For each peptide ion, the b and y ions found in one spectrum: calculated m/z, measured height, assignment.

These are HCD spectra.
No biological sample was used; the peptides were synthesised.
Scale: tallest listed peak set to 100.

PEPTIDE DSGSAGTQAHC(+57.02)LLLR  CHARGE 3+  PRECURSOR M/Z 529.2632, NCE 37
175.1190 40 y1
203.0663 31 b2
260.0877 4 b3
288.2030 19 y2
401.2871 18 y3
406.2340 31 y6^2
441.7525 11 y7^2
514.3712 26 y4
556.3057 25 y9^2
584.8164 55 y10^2
620.3350 25 y11^2
663.8510 16 y12^2
674.4018 76 y5
692.3617 17 y13^2
811.4607 100 y6
882.4978 78 y7
1010.5564 30 y8
1111.6041 7 y9
1168.6255 15 y10

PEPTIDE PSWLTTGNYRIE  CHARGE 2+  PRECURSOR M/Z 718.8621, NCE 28
148.0604 39 y1
185.0921 24 b2
261.1445 7 y2
371.1714 38 b3
417.2456 7 y3
484.2554 14 b4
580.3090 8 y4
585.3031 6 b5
588.7935 8 b10^2
626.8196 5 y10^2
645.3355 24 b11^2
686.3508 22 b6
694.3519 5 y5
751.3734 32 y6
852.4210 47 y7
953.4687 100 y8
1066.5527 48 y9
1252.6321 21 y10
1339.6641 13 y11

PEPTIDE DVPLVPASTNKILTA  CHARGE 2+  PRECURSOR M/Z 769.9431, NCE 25
191.1026 10 y2
215.1026 2 b2
304.1867 2 y3
312.1554 8 b3
425.2395 33 b4
508.2928 7 y10^2
524.3079 32 b5
557.8270 4 y11^2
662.8954 41 y13^2
674.8954 3 b13^2
725.4192 3 b14^2
847.4883 1 y8
1015.5782 100 y10
1114.6466 5 y11
1235.6995 3 b12
1324.7834 2 y13
1348.7834 5 b13

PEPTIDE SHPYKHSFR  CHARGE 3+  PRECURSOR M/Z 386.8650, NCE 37
175.1190 37 y1
225.0982 100 b2
273.6428 17 y4^2
322.1510 2 b3
322.1874 12 y2
337.6903 3 y5^2
409.2194 54 y3
419.2219 5 y6^2
467.7483 2 y7^2
546.2783 70 y4
674.3733 43 y5
837.4366 33 y6

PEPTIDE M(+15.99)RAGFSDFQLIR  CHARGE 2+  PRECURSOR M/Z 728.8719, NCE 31
175.1190 49 y1
288.2030 8 y2
304.1438 5 b2
375.1809 3 b3
391.1685 2 b7^2
401.2871 5 y3
464.7027 2 b8^2
528.7320 8 b9^2
529.3456 3 y4
579.2708 2 b5
585.2740 5 b10^2
655.3542 18 y11^2
676.4141 100 y5
781.3298 38 b7
791.4410 7 y6
878.4730 15 y7
928.3982 3 b8
1025.5415 5 y8
1056.4568 10 b9
1082.5629 21 y9
1153.6000 36 y10
1169.5408 7 b10
1282.6249 8 b11

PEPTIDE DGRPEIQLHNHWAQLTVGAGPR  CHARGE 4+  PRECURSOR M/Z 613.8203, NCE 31
175.1190 5 y1
272.1717 2 y2
278.6637 3 y6^2
329.1568 3 b3
329.1932 11 y3
398.7010 1 b7^2
400.2303 14 y4
455.2431 1 b8^2
457.2518 100 y5
485.2774 4 y10^2
495.2445 11 b12^3
518.9235 14 b13^3
523.7725 3 b9^2
555.2521 6 b5
556.3202 50 y6
561.6097 39 b14^3
578.3171 4 y11^2
580.7940 9 b10^2
599.3044 7 b15^3
632.9870 5 b16^3
649.3234 32 b11^2
657.3679 44 y7
668.3362 4 b6
742.3631 13 b12^2
770.4519 14 y8
777.8817 36 b13^2
796.3948 5 b7
841.9109 32 b14^2
909.4789 4 b8
948.9768 1 b16^2
949.5108 2 y17^2
969.5476 4 y10
1046.5377 3 b9
1160.5807 3 b10

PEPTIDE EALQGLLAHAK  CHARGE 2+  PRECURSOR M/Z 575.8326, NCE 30
147.1128 5 y1
201.0870 38 b2
218.1499 11 y2
314.1711 10 b3
355.2088 20 y3
419.2507 13 y8^2
426.2459 22 y4
442.2296 4 b4
475.7927 26 y9^2
499.2511 2 b5
511.3113 7 y10^2
539.3300 29 y5
612.3351 3 b6
652.4141 12 y6
709.4355 100 y7
725.4192 2 b7
837.4941 34 y8
933.5153 2 b9
950.5782 13 y9
1004.5524 2 b10

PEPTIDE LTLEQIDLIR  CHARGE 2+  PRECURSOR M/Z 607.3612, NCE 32
175.1190 25 y1
215.1390 91 b2
288.2030 14 y2
328.2231 4 b3
379.2320 5 y6^2
401.2871 35 y3
443.7533 2 y7^2
457.2657 8 b4
500.2953 5 y8^2
516.3140 54 y4
550.8192 2 y9^2
585.3243 4 b5
629.3981 59 y5
757.4567 93 y6
886.4993 100 y7
999.5833 85 y8
1100.6310 22 y9

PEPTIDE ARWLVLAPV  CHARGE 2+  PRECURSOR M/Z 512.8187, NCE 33
215.1390 100 y2
228.1455 2 b2
286.1761 6 y3
527.3089 4 b4
626.3773 14 b5
739.4614 28 b6
810.4985 59 b7